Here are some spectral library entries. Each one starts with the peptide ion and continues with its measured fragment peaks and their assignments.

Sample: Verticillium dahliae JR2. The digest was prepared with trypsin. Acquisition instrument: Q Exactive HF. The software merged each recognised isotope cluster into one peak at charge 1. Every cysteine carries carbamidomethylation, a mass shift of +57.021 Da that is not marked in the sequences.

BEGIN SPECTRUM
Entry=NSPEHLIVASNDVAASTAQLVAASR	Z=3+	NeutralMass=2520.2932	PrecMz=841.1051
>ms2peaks
174.088[8%] a2
175.119[16%] y1
200.104[5%] internal AQ
202.082[16%] b2
215.138[6%]
230.077[9%] internal ND
242.114[5%]
243.133[5%]
245.124[5%] y2-NH3
262.151[15%] y2
317.109[32%] internal SND
333.188[26%] y3
388.144[34%] internal ASND
404.225[51%] y4
459.222[5%]
470.188[5%]
477.246[6%] internal PEHL
487.213[23%]
503.295[45%] y5
565.230[7%]
590.333[9%] internal PEHLI
616.380[34%] y6
640.307[6%]
650.327[6%] a6
678.321[31%] b6
688.845[7%] b13²⁺
689.405[7%]
744.437[58%] y7
760.442[5%]
763.409[5%] a7
774.386[8%] b7-NH3
791.406[51%] b7
815.475[63%] y8
862.460[8%]
873.451[7%] b8-NH3
890.473[62%] b8
916.522[54%] y9
944.491[6%] b9-NH3
955.522[11%]
959.519[11%]
961.510[46%] b9
967.533[20%]
985.530[6%]
1003.553[97%] y10
1030.539[17%] b10-H2O
1038.571[6%] y21-H2O²⁺
1048.539[9%] b10
1055.578[6%]
1074.590[69%] y11
1076.531[9%]
1076.561[14%]
1127.612[11%] y12-H2O
1144.578[5%] b11-H2O
1145.627[100%] y12
1244.680[7%]
1259.593[13%] b12-H2O
1277.615[83%] b12
1331.666[7%]
1348.679[9%] a13
1359.688[5%]
1376.677[11%] b13
1430.681[6%] b14-NH3
1447.721[12%] b14
1518.741[6%]
END SPECTRUM
Estimated probability: 0.99